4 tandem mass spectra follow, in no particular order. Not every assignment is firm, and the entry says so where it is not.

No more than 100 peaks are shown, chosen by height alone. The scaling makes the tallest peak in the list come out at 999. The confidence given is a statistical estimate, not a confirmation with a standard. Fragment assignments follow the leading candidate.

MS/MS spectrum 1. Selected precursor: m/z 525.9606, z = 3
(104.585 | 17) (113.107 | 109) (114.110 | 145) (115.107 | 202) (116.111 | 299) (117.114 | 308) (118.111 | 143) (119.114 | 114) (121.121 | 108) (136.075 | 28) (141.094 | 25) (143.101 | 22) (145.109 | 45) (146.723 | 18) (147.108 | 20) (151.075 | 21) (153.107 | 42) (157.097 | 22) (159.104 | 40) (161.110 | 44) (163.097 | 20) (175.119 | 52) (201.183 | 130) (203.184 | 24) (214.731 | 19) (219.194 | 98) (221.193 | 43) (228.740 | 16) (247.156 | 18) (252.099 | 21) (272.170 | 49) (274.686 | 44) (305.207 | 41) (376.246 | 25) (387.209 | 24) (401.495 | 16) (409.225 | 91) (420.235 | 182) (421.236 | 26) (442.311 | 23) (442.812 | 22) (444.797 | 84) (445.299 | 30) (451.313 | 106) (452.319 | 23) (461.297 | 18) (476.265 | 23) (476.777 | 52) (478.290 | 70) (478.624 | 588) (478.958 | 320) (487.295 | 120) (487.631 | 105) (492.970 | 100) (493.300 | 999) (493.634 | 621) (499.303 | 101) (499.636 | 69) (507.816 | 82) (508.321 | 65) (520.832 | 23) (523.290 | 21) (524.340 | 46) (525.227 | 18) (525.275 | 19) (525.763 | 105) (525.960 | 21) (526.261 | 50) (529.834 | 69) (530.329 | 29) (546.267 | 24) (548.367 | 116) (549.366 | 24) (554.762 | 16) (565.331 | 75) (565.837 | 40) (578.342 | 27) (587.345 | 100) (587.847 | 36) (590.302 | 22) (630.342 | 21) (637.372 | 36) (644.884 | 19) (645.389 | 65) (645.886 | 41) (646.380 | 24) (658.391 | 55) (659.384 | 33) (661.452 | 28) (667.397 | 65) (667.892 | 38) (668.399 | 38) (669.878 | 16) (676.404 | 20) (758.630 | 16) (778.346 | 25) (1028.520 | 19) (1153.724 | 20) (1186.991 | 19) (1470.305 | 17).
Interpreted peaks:
451.313 → y1 +K[+304.2054]
548.367 → y2 +P
274.686 → y2 2+
661.452 → y3 +L
444.797 → y5 2+ +AR
420.235 → b1 +[+304.2054]-D
1028.520 → b6
529.834 → y7-H3PO4 2+
590.302 → b3-H3PO4
409.225 → b5-H3PO4 2+
554.762 → b7-NH3 2+
493.300 → prec-H3PO4 3+
525.960 → prec 3+
113.107 → tag reporter
114.110 → tag reporter
115.107 → tag reporter
116.111 → tag reporter
117.114 → tag reporter
118.111 → tag reporter
119.114 → tag reporter
121.121 → tag reporter
421.236 → b1 13C
445.299 → y5 2+ 13C
452.319 → y1 13C
493.634 → prec-H3PO4 3+ 13C
549.366 → y2 13C
First choice: [+304.2054]-DTS[+79.9663]ARLPK[+304.2054]
P(correct): 85%
Lower-ranked matches: [+304.2054]-DT[+79.9663]SARLPK[+304.2054] (10%)
The peaks do not settle the modification site.
Protein match: Uncharacterized protein (PTTT1_LOCUS6807, A0A8J9WZI5)
Observed mass: 1574.860 Da
Order taken from the database: T2-S3, A4-R5

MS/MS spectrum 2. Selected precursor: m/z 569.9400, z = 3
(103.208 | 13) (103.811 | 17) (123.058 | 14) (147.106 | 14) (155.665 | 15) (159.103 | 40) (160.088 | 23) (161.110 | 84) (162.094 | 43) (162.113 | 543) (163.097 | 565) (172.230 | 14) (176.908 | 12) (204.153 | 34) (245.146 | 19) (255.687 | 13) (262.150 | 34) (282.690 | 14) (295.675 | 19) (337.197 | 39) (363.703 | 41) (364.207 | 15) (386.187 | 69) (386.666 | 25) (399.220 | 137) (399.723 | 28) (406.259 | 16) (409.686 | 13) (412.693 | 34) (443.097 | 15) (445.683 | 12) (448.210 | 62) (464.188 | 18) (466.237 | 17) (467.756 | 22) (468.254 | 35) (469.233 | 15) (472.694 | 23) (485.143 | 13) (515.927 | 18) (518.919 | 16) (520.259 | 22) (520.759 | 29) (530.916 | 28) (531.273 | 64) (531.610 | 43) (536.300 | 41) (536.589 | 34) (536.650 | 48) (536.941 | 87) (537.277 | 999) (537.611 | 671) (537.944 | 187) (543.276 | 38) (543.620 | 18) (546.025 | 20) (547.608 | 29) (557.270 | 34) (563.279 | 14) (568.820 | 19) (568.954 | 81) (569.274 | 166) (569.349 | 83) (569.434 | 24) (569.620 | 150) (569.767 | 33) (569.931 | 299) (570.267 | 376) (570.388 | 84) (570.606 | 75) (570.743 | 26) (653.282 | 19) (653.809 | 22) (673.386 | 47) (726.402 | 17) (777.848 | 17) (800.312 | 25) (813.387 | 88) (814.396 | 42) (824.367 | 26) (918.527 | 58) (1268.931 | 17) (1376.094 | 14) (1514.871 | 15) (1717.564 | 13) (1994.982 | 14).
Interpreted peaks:
245.146 → y4 2+
824.367 → y7 +PAS[+79.9663]
412.693 → y7 2+
448.210 → y8 2+ +A
406.259 → b1 +[+304.2054]-T
813.387 → b4 +YED
726.402 → y7-H3PO4
363.703 → y7-H3PO4 2+
399.220 → y8-H3PO4 2+
537.277 → prec-H3PO4 3+
569.931 → prec 3+
364.207 → y7-H3PO4 2+ 13C
399.723 → y8-H3PO4 2+ 13C
537.611 → prec-H3PO4 3+ 13C
537.944 → prec-H3PO4 3+ 13C2
570.267 → prec 3+ 13C
570.606 → prec 3+ 13C2
814.396 → b4 13C
First choice: [+304.2054]-TYEDAPAS[+79.9663]TGRR
P(correct): 80%
Lower-ranked matches: [+304.2054]-TYEDAPAST[+79.9663]GRR (10%)
The peaks do not settle the modification site.
Protein match: Uncharacterized protein (PTTT1_LOCUS22585, A0A8J9S901)
Observed mass: 1706.798 Da

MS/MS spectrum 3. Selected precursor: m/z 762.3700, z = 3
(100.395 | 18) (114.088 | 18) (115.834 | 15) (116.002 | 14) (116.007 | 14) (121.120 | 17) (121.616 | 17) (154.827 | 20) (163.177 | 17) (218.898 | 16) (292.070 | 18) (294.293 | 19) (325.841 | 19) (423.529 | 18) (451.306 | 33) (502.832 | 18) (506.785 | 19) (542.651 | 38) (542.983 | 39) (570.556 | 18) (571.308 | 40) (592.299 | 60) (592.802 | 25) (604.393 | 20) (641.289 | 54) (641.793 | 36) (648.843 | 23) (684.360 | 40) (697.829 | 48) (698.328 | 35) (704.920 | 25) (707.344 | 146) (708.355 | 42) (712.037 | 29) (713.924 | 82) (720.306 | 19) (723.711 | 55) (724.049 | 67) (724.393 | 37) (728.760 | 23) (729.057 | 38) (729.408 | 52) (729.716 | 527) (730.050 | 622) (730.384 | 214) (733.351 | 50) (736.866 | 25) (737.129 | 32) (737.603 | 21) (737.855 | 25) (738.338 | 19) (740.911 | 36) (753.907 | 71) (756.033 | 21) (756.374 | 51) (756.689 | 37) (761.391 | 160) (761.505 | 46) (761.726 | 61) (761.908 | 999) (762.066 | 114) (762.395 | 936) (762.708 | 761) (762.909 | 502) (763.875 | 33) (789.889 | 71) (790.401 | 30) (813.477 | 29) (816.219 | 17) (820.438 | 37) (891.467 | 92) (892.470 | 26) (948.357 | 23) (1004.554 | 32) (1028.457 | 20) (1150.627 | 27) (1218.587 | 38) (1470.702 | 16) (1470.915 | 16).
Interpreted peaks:
707.344 → y6
820.438 → y7 +I
891.467 → y8 +A
1004.554 → y9 +L
571.308 → y10 2+ +H
641.289 → b9 2+
697.829 → b10 2+ +L
733.351 → b11 2+ +A
789.889 → b12 2+ +I
592.299 → b9-H3PO4 2+
648.843 → b10-H3PO4 2+
684.360 → b11-H3PO4 2+
740.911 → b12-H3PO4 2+
729.716 → prec-H3PO4 3+
756.374 → prec-H2O 3+
756.689 → prec-NH3 3+
121.120 → tag reporter
592.802 → b9-H3PO4 2+ 13C
641.793 → b9 2+ 13C
698.328 → b10 2+ 13C
730.050 → prec-H3PO4 3+ 13C
730.384 → prec-H3PO4 3+ 13C2
892.470 → y8 13C
First choice: [+304.2054]-S[+79.9663]VTSGEAQHLAIPYSNAR
P(correct): 40%
Lower-ranked matches: [+304.2054]-SVTS[+79.9663]GEAQHLAIPYSNAR (30%); [+304.2054]-SVT[+79.9663]SGEAQHLAIPYSNAR (20%)
The peaks do not settle the modification site.
Protein match: Uncharacterized protein (PHATRDRAFT_47705, B7G4L6)
Observed mass: 2284.088 Da

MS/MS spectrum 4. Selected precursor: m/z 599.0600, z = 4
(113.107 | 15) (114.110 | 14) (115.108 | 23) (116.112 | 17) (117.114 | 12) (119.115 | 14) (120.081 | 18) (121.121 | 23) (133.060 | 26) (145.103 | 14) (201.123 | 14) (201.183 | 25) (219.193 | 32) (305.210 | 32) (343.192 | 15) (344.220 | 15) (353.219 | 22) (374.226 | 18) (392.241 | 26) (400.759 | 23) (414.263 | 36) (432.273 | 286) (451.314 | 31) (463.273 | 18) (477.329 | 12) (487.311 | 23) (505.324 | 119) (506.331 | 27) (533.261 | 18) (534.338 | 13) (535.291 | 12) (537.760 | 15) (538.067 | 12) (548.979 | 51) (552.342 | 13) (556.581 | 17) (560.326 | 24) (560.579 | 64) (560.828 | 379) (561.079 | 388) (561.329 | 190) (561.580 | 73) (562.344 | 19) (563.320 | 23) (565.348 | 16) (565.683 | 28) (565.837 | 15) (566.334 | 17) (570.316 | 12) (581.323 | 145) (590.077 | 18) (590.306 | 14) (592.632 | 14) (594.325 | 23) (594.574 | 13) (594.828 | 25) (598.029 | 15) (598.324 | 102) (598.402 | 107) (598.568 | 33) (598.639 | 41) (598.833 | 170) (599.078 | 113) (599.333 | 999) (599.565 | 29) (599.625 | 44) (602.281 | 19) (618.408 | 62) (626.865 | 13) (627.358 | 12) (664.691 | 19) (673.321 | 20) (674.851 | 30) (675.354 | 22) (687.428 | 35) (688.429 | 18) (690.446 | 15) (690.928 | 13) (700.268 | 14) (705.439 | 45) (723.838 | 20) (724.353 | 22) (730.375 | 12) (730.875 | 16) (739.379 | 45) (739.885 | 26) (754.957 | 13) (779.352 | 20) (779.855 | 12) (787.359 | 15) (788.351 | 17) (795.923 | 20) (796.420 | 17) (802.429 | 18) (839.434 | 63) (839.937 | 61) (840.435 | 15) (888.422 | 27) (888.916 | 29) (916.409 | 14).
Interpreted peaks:
533.261 → y4
700.268 → y5 +S[+79.9663]
723.838 → y9 2+
788.351 → y10 2+ +E
888.422 → y12 2+ +SL
392.241 → b1 +[+304.2054]-S
505.324 → b2 +L
618.408 → b3 +L
705.439 → b4 +S
690.446 → b7 2+ +LEK[+304.2054]
754.957 → b8 2+ +E
602.281 → y5-H3PO4
673.321 → y6-H3PO4
787.359 → y7-H3PO4
916.409 → y8-H3PO4
674.851 → y9-H3PO4 2+
739.379 → y10-H3PO4 2+
779.352 → y10-H2O 2+
795.923 → y11-H3PO4 2+
839.434 → y12-H3PO4 2+
487.311 → b2-H2O
687.428 → b4-H2O
477.329 → a2
594.574 → prec-H2O 4+
305.210 → whole tag
113.107 → tag reporter
114.110 → tag reporter
115.108 → tag reporter
116.112 → tag reporter
117.114 → tag reporter
119.115 → tag reporter
121.121 → tag reporter
506.331 → b2 13C
594.828 → prec-H2O 4+ 13C
675.354 → y9-H3PO4 2+ 13C
688.429 → b4-H2O 13C
739.885 → y10-H3PO4 2+ 13C
779.855 → y10-H2O 2+ 13C
796.420 → y11-H3PO4 2+ 13C
839.937 → y12-H3PO4 2+ 13C
840.435 → y12-H3PO4 2+ 13C2
888.916 → y12 2+ 13C
First choice: [+304.2054]-SLLSLEK[+304.2054]ENAS[+79.9663]TEQR
P(correct): 90%
Lower-ranked matches: none in contention
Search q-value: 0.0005
Protein match: Uncharacterized protein (PHATRDRAFT_49877, B7GC63)
Observed mass: 2392.211 Da
Order taken from the database: N9-A10, T12-R15

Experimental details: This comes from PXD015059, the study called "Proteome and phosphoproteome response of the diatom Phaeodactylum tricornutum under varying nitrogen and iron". Species: Phaeodactylum tricornutum. The digestion used trypsin. The data come from LTQ Orbitrap Velos.